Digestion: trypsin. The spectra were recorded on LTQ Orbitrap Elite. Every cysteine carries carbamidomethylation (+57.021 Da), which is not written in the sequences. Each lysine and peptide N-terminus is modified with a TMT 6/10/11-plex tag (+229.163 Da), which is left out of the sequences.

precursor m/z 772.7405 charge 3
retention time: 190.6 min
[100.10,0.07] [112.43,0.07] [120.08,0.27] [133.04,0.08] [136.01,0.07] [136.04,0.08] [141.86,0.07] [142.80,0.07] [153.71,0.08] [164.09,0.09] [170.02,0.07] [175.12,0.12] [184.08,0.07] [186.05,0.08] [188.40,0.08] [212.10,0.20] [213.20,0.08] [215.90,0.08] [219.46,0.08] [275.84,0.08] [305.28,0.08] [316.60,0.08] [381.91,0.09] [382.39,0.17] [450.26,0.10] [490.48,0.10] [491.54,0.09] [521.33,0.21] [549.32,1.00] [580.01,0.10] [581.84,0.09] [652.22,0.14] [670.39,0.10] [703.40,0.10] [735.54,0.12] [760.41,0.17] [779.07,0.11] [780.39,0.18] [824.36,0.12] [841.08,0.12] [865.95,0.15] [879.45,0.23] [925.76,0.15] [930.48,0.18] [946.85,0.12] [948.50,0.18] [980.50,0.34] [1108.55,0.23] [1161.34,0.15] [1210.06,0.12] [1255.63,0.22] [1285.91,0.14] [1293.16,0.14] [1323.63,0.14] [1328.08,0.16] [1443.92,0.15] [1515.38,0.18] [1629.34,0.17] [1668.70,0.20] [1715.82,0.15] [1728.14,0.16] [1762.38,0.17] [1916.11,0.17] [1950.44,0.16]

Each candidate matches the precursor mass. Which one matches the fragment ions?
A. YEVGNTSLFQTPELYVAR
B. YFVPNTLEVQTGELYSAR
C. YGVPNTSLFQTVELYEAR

C; YGVPNTSLFQTVELYEAR. Totals of matched b and y ions: 3 for A, 1 for B and 10 for C.

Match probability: 0.99
Fragment assignments: 175.12 is y1+ | 780.39 is y6+ | 879.45 is y7+ | 980.50 is y8+ | 1108.55 is y9+ | 1255.63 is y10+ | 450.26 is b2+ | 549.32 is b3+ | 760.41 is b5+ | 948.50 is b7+ | 930.48 is b7-H2O+ | 521.33 is a3+ | 120.08 is immonium F